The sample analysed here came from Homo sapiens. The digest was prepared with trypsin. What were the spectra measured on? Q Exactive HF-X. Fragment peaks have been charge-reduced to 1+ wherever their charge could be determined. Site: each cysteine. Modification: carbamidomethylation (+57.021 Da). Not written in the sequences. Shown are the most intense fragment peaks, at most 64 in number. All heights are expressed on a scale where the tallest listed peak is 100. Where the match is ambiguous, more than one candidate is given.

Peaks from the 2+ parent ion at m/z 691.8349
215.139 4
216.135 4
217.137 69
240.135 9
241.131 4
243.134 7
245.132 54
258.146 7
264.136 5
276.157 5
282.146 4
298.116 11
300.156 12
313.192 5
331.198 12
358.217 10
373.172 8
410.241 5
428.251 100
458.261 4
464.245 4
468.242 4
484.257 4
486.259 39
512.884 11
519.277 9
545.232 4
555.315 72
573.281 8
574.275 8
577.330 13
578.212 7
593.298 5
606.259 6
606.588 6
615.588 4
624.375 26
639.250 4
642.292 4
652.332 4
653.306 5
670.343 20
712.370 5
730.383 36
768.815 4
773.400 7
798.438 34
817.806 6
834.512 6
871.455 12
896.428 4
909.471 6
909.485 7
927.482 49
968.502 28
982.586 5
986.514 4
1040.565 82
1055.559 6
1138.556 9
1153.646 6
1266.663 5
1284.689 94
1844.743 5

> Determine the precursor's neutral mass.
The value is 1381.655 Da, the product of (m/z − 1.00728) and 2.

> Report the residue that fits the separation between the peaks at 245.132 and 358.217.
gap=113.085; residue=leucine or isoleucine (L/I); residue mass=113.084

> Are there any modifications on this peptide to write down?
Yes. Mods: phosphorylation on S8.

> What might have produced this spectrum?
  MLIEKDPS[Phospho]LEK (0.99)

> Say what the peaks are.
215.139 internal IE-CO, 217.137 a2, 243.134 internal IE, 245.132 b2, 258.146 y2-H2O, 276.157 y2, 358.217 b3, 373.172 internal EKD, 458.261 y4-H3PO4, 464.245 y8-H3PO4^2, 486.259 internal IEKD, 555.315 y5-H3PO4, 577.330 y10-H3PO4^2, 670.343 y6-H3PO4, 712.370 b6-H2O, 730.383 b6, 798.438 y7-H3PO4, 896.428 y7, 927.482 y8-H3PO4, 1040.565 y9-H3PO4, 1138.556 y9, 1153.646 y10-H3PO4